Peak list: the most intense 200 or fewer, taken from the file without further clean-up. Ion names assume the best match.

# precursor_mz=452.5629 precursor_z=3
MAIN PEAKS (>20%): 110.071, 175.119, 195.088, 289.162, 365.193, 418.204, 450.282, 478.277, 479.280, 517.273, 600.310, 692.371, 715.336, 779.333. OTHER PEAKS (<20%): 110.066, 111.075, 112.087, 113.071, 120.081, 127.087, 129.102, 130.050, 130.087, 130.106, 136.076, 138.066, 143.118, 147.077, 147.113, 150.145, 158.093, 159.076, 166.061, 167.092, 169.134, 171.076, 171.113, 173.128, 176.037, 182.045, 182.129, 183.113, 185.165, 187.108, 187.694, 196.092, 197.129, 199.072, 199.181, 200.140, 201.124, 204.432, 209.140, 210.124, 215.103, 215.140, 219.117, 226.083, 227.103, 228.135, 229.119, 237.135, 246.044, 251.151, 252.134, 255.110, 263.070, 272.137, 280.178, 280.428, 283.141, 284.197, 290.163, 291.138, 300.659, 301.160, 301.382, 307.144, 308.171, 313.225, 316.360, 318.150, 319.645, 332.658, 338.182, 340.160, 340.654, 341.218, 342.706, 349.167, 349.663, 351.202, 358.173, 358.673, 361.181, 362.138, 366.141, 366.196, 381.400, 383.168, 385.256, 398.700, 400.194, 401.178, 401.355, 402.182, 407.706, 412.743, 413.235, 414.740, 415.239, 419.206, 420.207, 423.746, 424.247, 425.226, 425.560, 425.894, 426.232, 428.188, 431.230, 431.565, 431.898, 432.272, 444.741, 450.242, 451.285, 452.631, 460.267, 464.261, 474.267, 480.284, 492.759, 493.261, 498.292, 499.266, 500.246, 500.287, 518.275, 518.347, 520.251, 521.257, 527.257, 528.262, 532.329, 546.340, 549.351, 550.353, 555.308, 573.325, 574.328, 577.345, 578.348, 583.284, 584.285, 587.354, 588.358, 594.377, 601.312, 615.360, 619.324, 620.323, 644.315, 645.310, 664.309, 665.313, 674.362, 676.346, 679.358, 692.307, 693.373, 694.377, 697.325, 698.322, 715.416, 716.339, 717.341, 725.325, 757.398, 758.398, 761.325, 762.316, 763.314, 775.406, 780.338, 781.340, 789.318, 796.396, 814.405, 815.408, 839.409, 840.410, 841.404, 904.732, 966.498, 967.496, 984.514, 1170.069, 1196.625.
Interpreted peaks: y1 +R (175.119) | y2 +N (289.162) | y3 +E (418.204) | y4 +V (517.273) | y5 +M[Oxidation] (664.309) | y5(2+) (332.658) | y6 +D (779.333) | b2 +HG (195.088) | b3 +I (308.171) | b4 +G (365.193) | b5 +I (478.277) | b6 +V (577.345) | b7 +D (692.371) | b8 +M[Oxidation] (839.409) | y1-17 (158.093) | y2-17 (272.137) | y3-18 (400.194) | y3-17 (401.178) | y4-18 (499.266) | y4-17 (500.246) | y5-64 (600.310) | y5-64(2+) (300.659) | y6-64 (715.336) | y6-18 (761.325) | y7-64 (814.405) | y9-64 (984.514) | b5-18 (460.267) | b7-18 (674.362) | b8-64 (775.406) | a2 (167.092) | a3 (280.178) | a5 (450.282) | a6 (549.351) | parent-64(3+) (431.230) | GI-28 internal (143.118) | GI internal (171.113) | VD-28 internal (187.108) | VE-28 internal (201.124) | VD internal (215.103) | GIG internal (228.135) | VE internal (229.119) | DM[Oxidation] internal (263.070) | IGI internal (284.197) | GIGI internal (341.218) | VDM[Oxidation] internal (362.138) | immonium H (110.071) | immonium R-17 (112.087) | immonium H 13C (111.075) | b2 13C (196.092) | y2 13C (290.163) | y5-64(2+) 13C (301.160) | b4 13C (366.196) | y3-17 13C (402.182) | y3 13C (419.206) | y3 13C2 (420.207) | parent-64(3+) 13C (431.565) | parent-64(3+) 13C2 (431.898) | a5 13C (451.285) | b5 13C (479.280) | b5 13C2 (480.284) | y4 13C (518.275) | a6 13C (550.353) | b6 13C (578.348) | y5-64 13C (601.312) | y5 13C (665.313) | b7 13C (693.373) | b7 13C2 (694.377) | y6-64 13C (716.339) | y6-64 13C2 (717.341) | y6 13C (780.338) | y6 13C2 (781.340) | y7-64 13C (815.408) | b8 13C (840.410)
Interpretation: HGIGIVDM[Oxidation]VENR, probability 0.99
Modified residues: oxidation on M8 | Molecular formula: C56H94N18O19S | Calculated monoisotopic mass: 1354.6663 Da | Backbone bonds with an ion: 10 of 11 | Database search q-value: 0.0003 | Order taken from the database: H1-G2
Likely co-fragmented peptide: IHSPIMGPSPYR (3+, m/z 452.24): b2 (251.151) | b3 (338.182) | y5 (619.324) | y6 (676.346) | b6 (679.358)

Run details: Protease: trypsin. Mass spectrometer: Orbitrap Exploris 480. Fragmentation method: HCD.